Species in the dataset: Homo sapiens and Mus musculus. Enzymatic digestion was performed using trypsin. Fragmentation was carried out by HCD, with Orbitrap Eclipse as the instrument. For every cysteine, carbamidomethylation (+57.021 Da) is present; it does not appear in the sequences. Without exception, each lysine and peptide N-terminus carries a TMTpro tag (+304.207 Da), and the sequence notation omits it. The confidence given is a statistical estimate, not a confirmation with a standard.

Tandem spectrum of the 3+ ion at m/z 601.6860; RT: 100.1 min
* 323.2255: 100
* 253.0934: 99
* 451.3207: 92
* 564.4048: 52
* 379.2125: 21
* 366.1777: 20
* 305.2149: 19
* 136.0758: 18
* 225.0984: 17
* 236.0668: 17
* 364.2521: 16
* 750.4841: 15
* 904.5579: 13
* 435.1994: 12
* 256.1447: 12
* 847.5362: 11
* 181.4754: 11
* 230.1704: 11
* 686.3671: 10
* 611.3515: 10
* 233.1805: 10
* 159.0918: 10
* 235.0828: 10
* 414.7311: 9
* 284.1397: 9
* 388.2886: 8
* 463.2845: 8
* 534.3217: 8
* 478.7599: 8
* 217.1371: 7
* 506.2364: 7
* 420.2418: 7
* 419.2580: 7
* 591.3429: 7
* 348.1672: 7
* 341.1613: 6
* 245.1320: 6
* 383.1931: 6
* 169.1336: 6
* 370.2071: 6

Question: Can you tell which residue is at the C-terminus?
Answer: Lysine, written K.

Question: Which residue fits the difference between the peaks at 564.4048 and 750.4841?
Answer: gap=186.0793; residue=tryptophan (W); residue mass=186.0793

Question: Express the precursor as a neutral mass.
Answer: Applying (m/z − 1.00728) × 3 yields 1802.036 Da.

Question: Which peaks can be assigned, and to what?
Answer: 451.3207: y(1), 564.4048: y(2), 750.4841: y(3), 847.5362: y(4), 904.5579: y(5), 420.2418: b(1), 379.2125: b(4)(2+), 414.7311: b(5)(2+), 478.7599: b(7)(2+), 370.2071: b(4)-H2O(2+), 341.1613: internal GPW, 159.0918: imm W, 305.2149: whole tag

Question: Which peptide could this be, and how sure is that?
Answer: DHISAAGPWLK
Conf.: 99%
Other possibilities: none in contention

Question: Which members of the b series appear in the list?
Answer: b1, b4, b5 and b7.